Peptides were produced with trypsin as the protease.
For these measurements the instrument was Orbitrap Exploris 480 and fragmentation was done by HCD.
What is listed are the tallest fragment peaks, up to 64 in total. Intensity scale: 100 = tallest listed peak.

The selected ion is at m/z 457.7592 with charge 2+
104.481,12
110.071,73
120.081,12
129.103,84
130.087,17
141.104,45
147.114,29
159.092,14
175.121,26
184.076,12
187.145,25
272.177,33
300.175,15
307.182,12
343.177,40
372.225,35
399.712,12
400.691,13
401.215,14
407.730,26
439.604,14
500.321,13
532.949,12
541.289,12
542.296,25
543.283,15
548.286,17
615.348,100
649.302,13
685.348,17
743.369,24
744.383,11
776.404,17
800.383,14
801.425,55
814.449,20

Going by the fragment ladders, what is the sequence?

The precursor ion at m/z 457.7592 carries charge 2+, so its neutral mass is 913.504 Da.

The y ions, taken from the C-terminus, build up from water plus a proton (19.018):
y1 147.114: +128.096 = K
y? 372.225: +225.111 = a gap that fits P + Q (order open)
y? 500.321: +128.096 = K
y? 615.348: +115.027 = D
y? 801.425: +186.077 = W
Beyond the last y ion, up to the whole peptide (MH+): 113.09 = L/I

From these steps alone: LWDK{225.111}K. Read L as L or I.

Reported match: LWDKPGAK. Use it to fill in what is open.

The gap of 225.111 is PGA, calculated 225.111.
Peptide mass: 913.502 Da (calculated).

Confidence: confident, 99%
Marked peaks: 615.35 [y6]; 129.10 [y1-H2O]; 801.43 [y7]; 372.23 [y4]; 272.18 [a2]; 147.11 [y1]; 130.09 [y1-NH3]; 300.18 [b2]; 401.22 [y7^2]; 159.09 [imm(W)]; 500.32 [y5]